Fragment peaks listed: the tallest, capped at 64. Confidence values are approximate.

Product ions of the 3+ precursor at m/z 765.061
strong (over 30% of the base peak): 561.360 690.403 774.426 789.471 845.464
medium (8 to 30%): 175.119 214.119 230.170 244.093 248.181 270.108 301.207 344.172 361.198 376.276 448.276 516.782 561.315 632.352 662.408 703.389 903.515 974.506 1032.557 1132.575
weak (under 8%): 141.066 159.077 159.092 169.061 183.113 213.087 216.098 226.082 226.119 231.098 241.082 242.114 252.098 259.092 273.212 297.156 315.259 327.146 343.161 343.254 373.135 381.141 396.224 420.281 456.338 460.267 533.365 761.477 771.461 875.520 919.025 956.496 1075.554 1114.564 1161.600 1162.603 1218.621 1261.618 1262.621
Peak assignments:
  175.119 y1
  361.198 y2
  460.267 y3
  561.315 y4
  632.352 y5
  703.389 y6
  774.426 y7
  845.464 y8
  974.506 y9
  1075.554 y10
  1132.575 y11
  1261.618 y12
  301.207 b1
  448.276 b2
  561.360 b3
  690.403 b4
  789.471 b5
  903.515 b6
  1032.557 b7
  1161.600 b8
  1218.621 b9
  344.172 y2-NH3
  956.496 y9-H2O
  1114.564 y11-H2O
  771.461 b5-H2O
  273.212 a1
  420.281 a2
  533.365 a3
  662.408 a4
  761.477 a5
  875.520 a6
  141.066 internal GT-H2O
  159.077 internal GT
  213.087 internal TE-H2O
  214.119 internal VN
  216.098 internal NE-CO
  226.082 internal NE-H2O
  231.098 internal TE
  241.082 internal EE-H2O
  244.093 internal NE
  259.092 internal EE
  343.161 internal EVN
  373.135 internal NEE
  159.092 immonium W
  230.170 tag ion
  1162.603 b8 M+1
  1262.621 y12 M+1
Possible identities:
* (tmt)-AFIEVNEEGTEAAAATVWR: near certain, 99%
Monoisotopic mass: 2292.1589 Da
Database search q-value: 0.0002
Neutral mass: 2292.161 Da
Residues whose order the peaks leave open: none

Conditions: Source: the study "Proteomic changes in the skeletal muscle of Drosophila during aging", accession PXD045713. The sample under study is from Drosophila melanogaster. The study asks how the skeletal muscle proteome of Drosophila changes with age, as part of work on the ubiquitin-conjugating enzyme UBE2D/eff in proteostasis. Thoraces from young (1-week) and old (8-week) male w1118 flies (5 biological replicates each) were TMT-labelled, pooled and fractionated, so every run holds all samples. Sample conditions: run type: fraction series; strain: w1118; material: thorax (skeletal muscle), male; mixed conditions: age 1 week and 8 weeks; fraction: 15. enzyme=trypsin. Acquisition: HCD on Orbitrap Fusion.